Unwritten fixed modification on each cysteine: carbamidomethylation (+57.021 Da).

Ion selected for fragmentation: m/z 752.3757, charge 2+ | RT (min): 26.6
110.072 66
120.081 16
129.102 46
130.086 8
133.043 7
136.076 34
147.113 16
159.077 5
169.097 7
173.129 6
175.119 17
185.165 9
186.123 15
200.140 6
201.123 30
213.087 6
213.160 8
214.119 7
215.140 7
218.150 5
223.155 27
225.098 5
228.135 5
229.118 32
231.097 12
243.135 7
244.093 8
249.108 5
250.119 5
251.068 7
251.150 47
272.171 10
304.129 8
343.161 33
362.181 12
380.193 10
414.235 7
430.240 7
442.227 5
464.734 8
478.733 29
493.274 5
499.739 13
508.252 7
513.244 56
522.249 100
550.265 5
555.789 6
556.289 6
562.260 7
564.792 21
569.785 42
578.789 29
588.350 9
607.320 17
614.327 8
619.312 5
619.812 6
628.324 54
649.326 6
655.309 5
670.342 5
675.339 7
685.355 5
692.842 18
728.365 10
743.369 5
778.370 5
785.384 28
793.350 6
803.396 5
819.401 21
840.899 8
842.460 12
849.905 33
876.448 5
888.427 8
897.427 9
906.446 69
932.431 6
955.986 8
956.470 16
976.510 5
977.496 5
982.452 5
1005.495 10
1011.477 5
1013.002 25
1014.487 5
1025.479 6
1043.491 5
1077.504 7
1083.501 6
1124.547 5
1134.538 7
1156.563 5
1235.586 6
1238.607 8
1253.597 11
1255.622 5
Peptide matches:
- HLELNPDHSIVET - 0.99
Mods: none
Calculated monoisotopic mass: 1502.7365 Da
Measured neutral mass: 1502.737 Da
Termini: one end was not made by the enzyme
Stretches of unproven order: H1-L2, P6-D7
Fragment matches: y2 at 249.108; y6 at 685.355; y8 at 897.427; y9 at 1011.477; y10 at 1124.547; y11 at 1253.597; b2 at 251.150; b3 at 380.193; b4 at 493.274; b5 at 607.320; b7 at 819.401; b8 at 956.470; b8++ at 478.733; b9 at 1043.491; b9++ at 522.249; b10 at 1156.563; b10++ at 578.789; b11 at 1255.622; b11++ at 628.324; b12++ at 692.842; y2-H2O at 231.097; y11-H2O at 1235.586; y12-NH3++ at 675.339; b3-H2O at 362.181; b9-H2O at 1025.479; b9-H2O++ at 513.244; b10-H2O++ at 569.785; b11-NH3 at 1238.607; b11-H2O++ at 619.312; b11-NH3++ at 619.812; a2 at 223.155; precursor-H2O++ at 743.369; int SI-CO at 173.129; int IV-CO at 185.165; int LN-CO at 200.140; int SI at 201.123; int PD at 213.087; int IV at 213.160; int LE-CO at 215.140; int HS at 225.098; int LN at 228.135; int VE at 229.118; int LE at 243.135; int PDHSI at 550.265; int PDHSIV at 649.326; immonium H at 110.072

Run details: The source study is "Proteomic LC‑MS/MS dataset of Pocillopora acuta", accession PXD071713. The sample analysed here came from Pocillopora acuta. Sample details: material: whole larvae (pool of 10); time: stage 4 settler. Protease for the digest: trypsin. Mass spectrometer: Q Exactive HF. Fragmentation method: HCD.